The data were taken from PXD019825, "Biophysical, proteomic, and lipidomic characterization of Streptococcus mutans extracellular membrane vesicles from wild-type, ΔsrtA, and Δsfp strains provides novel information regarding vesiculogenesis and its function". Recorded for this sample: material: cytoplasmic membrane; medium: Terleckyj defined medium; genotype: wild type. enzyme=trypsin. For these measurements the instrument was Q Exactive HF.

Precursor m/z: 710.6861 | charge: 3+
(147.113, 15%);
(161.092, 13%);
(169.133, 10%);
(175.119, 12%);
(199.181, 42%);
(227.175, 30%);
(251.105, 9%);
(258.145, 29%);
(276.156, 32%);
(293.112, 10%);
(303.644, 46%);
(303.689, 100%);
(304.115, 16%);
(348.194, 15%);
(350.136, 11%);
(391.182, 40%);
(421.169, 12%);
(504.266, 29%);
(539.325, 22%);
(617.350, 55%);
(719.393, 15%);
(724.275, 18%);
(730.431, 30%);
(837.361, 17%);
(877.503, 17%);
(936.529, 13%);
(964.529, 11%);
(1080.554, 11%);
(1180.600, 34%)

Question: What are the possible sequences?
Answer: TSDYEQLLTDSFILIDEK
Conf.: confident

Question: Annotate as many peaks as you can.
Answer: 147.113 y1 | 276.156 y2 | 391.182 y3 | 504.266 y4 | 617.350 y5 | 730.431 y6 | 877.503 y7 | 964.529 y8 | 1180.600 y10 | 304.115 b3 | 724.275 b6 | 837.361 b7 | 258.145 y2-H2O | 161.092 a2 | 199.181 int(LL-CO) | 227.175 int(LL) | 293.112 int(YE) | 350.136 int(DSF) | 421.169 int(YEQ)

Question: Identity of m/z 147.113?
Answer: What appears at m/z 147.113 is y1, namely the last residue (K), charge 1+.

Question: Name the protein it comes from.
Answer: Cation transporter (IGS65_002415, A0AAX1K3P7), residues 314 to 331.

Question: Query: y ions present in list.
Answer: y1, y2, y3, y4, y5, y6, y7, y8 and y10.